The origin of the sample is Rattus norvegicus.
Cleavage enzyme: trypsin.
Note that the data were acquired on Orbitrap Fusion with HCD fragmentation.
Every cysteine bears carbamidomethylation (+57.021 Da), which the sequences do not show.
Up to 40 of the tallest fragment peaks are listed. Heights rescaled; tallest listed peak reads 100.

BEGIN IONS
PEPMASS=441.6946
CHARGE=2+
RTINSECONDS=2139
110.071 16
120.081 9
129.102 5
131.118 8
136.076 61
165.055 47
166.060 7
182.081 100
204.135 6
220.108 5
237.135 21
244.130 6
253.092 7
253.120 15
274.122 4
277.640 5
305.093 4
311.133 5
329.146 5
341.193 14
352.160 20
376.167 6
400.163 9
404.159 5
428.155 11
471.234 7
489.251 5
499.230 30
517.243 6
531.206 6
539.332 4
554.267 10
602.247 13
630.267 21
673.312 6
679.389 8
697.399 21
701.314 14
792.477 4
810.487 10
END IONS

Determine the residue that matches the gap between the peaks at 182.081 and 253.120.
With a residue mass of 71.037, alanine (A) matches the gap of 71.039.

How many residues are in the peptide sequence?
Number of residues: 7.

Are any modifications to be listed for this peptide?
No modifications to list.

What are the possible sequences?
* VHDFMAY (prob. 98%)

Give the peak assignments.
y1 +Y at 182.081 | y2 +A at 253.120 | b2 +VH at 237.135 | b3 +D at 352.160 | b4 +F at 499.230 | b5 +M at 630.267 | b6 +A at 701.314 | a4 at 471.234 | a6 at 673.312 | internal HD at 253.092 | internal HDF at 400.163 | internal HDFM at 531.206 | immonium H at 110.071 | immonium F at 120.081 | immonium Y at 136.076

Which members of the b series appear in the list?
b2, b3, b4, b5 and b6.

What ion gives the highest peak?
The peak at m/z 182.081 comes from y1, that is, the last residue (Y), charge 1+.